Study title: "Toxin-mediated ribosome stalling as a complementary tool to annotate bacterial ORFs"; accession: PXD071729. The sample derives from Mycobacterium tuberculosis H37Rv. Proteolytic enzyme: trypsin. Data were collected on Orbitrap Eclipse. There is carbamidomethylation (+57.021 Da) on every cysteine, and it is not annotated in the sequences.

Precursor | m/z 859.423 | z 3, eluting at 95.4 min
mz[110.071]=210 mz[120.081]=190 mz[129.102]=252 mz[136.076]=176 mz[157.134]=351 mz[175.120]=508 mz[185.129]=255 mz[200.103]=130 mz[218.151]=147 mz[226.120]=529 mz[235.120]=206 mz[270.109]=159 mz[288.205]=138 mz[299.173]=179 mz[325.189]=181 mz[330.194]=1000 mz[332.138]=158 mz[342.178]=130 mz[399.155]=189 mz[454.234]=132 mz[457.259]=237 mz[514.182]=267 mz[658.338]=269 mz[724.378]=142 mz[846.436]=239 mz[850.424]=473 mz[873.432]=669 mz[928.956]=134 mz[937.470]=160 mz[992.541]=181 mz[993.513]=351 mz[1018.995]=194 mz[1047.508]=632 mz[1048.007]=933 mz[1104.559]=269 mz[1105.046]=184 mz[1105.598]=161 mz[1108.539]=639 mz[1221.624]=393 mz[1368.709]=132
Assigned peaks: y1 = 175.120, y11^2+ = 658.338, y15^2+ = 873.432, y16^2+ = 937.470, y17^2+ = 1018.995, y18^2+ = 1047.508, b2 = 185.129, y16-NH3^2+ = 928.956, a2 = 157.134, int. LAN = 299.173, int. QVN = 342.178, Imm-F = 120.081, Imm-Y = 136.076, y18^2+ M+1 = 1048.007
Candidates, best first: {"ALANLGYQPAFDRDTCQVNPAVR": "90%"}
Modifications: only the fixed ones
Calculated mass: 2575.2602 Da
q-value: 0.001
Order not fixed by the main ion series: A1-L2, A3-L5, P9-D12, R13-V22